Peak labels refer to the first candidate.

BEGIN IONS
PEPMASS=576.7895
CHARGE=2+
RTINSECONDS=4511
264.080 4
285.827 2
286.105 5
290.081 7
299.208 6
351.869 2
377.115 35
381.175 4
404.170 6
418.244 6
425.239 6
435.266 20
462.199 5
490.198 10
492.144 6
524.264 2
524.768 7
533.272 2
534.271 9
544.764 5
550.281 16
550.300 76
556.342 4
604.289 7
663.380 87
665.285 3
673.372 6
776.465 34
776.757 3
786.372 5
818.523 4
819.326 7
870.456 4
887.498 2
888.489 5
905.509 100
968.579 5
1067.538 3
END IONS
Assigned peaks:
* 290.08 = internal-C[Carbamidomethyl]E
* 377.12 = b3+
* 418.24 = y3-NH3+
* 435.27 = y3+
* 462.20 = a4+
* 490.20 = b4+
* 524.26 = y8-H2O++
* 524.77 = y8-NH3++
* 533.27 = y8++
* 550.30 = y4+
* 663.38 = y5+
* 776.47 = y6+
* 887.50 = y7-H2O+
* 888.49 = y7-NH3+
* 905.51 = y7+
Rank 1: SC[Carbamidomethyl]ELIDFLR
Match probability: 99%
Not ruled out: none
Modifications: carbamidomethylation on C2; Theoretical neutral mass: 1151.5645 Da; Precursor error: -0.0 ppm; Matched intensity: 77%; Bond coverage: 6 of 8; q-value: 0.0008; Specificity: one end was not made by the enzyme

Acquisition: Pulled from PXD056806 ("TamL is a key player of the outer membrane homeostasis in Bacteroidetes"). The material is from Flavobacterium johnsoniae. Experimental condition: medium: CYE medium. enzyme=trypsin. The instrument was timsTOF Pro.